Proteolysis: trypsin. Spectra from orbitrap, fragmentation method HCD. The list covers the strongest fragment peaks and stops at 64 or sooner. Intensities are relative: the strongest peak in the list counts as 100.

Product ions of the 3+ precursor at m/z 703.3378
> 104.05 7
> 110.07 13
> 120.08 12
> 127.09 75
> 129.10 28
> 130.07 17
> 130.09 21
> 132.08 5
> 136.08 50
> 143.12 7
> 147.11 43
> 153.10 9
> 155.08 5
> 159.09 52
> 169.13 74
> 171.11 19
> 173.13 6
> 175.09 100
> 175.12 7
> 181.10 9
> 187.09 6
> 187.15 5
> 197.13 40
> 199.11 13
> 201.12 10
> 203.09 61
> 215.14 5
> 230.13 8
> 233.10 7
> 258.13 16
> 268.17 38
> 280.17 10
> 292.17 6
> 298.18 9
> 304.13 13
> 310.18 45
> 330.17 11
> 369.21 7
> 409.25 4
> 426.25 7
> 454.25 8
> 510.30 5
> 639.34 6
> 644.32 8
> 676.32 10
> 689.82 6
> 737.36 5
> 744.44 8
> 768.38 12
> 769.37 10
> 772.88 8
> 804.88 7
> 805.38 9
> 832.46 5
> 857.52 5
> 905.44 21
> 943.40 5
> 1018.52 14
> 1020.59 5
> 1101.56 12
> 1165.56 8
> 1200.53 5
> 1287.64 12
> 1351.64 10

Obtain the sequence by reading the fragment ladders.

The precursor, m/z 703.3378 with charge state 3+, has neutral mass 2106.992 Da.

y ladder from the C-terminus, baseline water + proton = 19.018:
y1 147.11: +128.09 = K
y2 310.18: +163.07 = Y
y3 409.25: +99.07 = V
y4 510.30: +101.05 = T
y5 639.34: +129.04 = E
y6 768.38: +129.04 = E
y7 905.44: +137.06 = H
y8 1018.52: +113.08 = L/I
y9 1165.56: +147.04 = M(+15.99)
y10 1351.64: +186.08 = W
From: last y ion; to: whole peptide (MH+); difference: 756.36 = unidentified residues

In the b series, reading runs from the N-terminus and begins at a proton (1.007):
b2 203.09: +202.08 = a gap that fits A + M, or C + V, or T + T (order open)
b3 304.13: +101.04 = T

The complement of y 1351.64 lies 453.24 from b 304.13: unidentified residues

Reading, N- to C-terminus: [202.08 Da]T[453.24 Da]WM(ox)LHEETVYK (unresolved stretches are given as masses). Mass does not tell L from I, so L stands for either.

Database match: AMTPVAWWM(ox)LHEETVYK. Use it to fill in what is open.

202.08 Da is AM, whose residues add up to 202.078.
453.24 Da is PVAW, whose residues add up to 453.238.
The whole peptide comes to 2106.991 Da, against 2106.992 measured.

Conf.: secure, 99%
Peaks accounted for: {"104.05": "immonium M", "110.07": "immonium H", "129.10": "y1-H2O", "130.09": "y1-NH3", "136.08": "immonium Y", "143.12": "VA-CO internal", "147.11": "y1", "159.09": "immonium W", "169.13": "PV-CO internal", "171.11": "VA internal", "173.13": "TV-CO internal", "175.09": "a2", "181.10": "TP-H2O internal", "197.13": "PV internal", "199.11": "TP internal", "201.12": "TV internal", "203.09": "b2", "230.13": "AW-CO internal", "233.10": "MT internal", "258.13": "AW internal", "268.17": "PVA internal", "280.17": "TPV-H2O internal", "292.17": "y2-H2O", "298.18": "TPV internal", "304.13": "b3", "310.18": "y2", "330.17": "ETV internal", "369.21": "TPVA internal", "409.25": "y3", "454.25": "PVAW internal", "510.30": "y4", "639.34": "y5", "644.32": "y10-CH4SO^2", "676.32": "y10^2", "737.36": "y11-CH4SO^2", "768.38": "y6", "769.37": "y11^2", "772.88": "y12-CH4SO^2", "804.88": "y12^2", "805.38": "y12^2+i", "905.44": "y7", "1018.52": "y8", "1101.56": "y9-CH4SO", "1165.56": "y9", "1287.64": "y10-CH4SO", "1351.64": "y10"}